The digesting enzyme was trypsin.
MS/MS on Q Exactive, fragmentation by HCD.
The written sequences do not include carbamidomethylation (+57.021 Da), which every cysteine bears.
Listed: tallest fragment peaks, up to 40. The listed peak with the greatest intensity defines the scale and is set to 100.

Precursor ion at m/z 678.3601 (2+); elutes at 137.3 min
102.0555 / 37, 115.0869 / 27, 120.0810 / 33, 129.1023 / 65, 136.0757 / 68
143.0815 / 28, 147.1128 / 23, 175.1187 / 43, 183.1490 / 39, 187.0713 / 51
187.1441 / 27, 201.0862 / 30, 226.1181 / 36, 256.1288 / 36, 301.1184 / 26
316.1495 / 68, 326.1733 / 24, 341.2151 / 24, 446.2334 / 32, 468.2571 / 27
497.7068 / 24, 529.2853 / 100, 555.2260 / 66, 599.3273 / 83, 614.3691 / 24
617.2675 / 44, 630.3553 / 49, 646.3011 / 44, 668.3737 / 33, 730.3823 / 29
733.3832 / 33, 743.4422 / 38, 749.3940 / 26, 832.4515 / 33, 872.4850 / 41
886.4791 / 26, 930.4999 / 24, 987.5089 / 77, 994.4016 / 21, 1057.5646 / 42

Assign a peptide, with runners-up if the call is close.
#1 TGPLDELAINGQK, 0.99

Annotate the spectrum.
147.1128 [y1] | 446.2334 [y4] | 630.3553 [y6] | 743.4422 [y7] | 872.4850 [y8] | 987.5089 [y9] | 599.3273 [y11(2+)] | 256.1288 [b3] | 129.1023 [y1-18] | 326.1733 [internal PLD] | 102.0555 [immonium E]

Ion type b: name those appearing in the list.
b3.

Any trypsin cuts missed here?
None present.